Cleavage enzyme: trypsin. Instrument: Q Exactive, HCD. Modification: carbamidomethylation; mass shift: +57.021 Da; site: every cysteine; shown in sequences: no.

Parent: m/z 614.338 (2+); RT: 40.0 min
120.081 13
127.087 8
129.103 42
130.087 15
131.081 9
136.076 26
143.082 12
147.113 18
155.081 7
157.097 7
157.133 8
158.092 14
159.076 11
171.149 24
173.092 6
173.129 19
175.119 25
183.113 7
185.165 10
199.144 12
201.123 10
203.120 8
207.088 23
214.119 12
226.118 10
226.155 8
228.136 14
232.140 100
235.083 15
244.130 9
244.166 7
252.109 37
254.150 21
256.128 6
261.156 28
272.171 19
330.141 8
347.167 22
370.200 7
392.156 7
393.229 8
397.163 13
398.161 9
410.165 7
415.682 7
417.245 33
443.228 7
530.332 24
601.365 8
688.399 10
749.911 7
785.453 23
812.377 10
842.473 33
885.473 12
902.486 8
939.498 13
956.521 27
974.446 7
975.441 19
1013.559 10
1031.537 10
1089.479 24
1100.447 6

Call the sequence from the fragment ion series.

The 2+ precursor at m/z 614.338 corresponds to a neutral mass of 1226.661 Da.

y ladder as read from the C-terminus, with water plus a proton (19.018) as the base:
y1 147.113: +128.095 = K
y2 261.156: +114.043 = N
y 417.245: +156.089 = possibly R, or G + V
y 530.332: +113.087 = L/I
y 601.365: +71.033 = A
y 688.399: +87.034 = S
y 785.453: +97.054 = P
y 842.473: +57.020 = G
y 956.521: +114.048 = N
The gap from the last y ion to the whole peptide (MH+) is 271.15, which corresponds to possibly D + R

Series: b; read from: N-terminus; start: a proton (1.007):
b2 159.076: +158.069 = possibly A + S, or G + T
b 443.228: +284.152 = possibly Q + R

Given the precursor mass, the b ion at 159.076 and the y ion at 956.521 break bonds that are 113.08 apart: L/I

Putting the steps together: <gap 158.069>LNGPSAL<gap 156.089>NK. This is not a full sequence. Mass does not tell L from I, so L stands for either.

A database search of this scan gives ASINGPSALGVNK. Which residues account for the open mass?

AS weighs 158.069, for the gap of 158.069.
GV weighs 156.090, for the gap of 156.089.
Whole peptide: calculated 1226.662 Da, measured 1226.661.

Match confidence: 0.99
Fragment matches:
y1+	147.113
y2+	261.156
y4+	417.245
y5+	530.332
y6+	601.365
y7+	688.399
y8+	785.453
y8++	393.229
y9+	842.473
y10+	956.521
b2+	159.076
b5+	443.228
y1-H2O+	129.103
y1-NH3+	130.087
y2-NH3+	244.130
y10-NH3+	939.498
b3-H2O+	254.150
a2+	131.081
a3+	244.166
int. PSA	256.128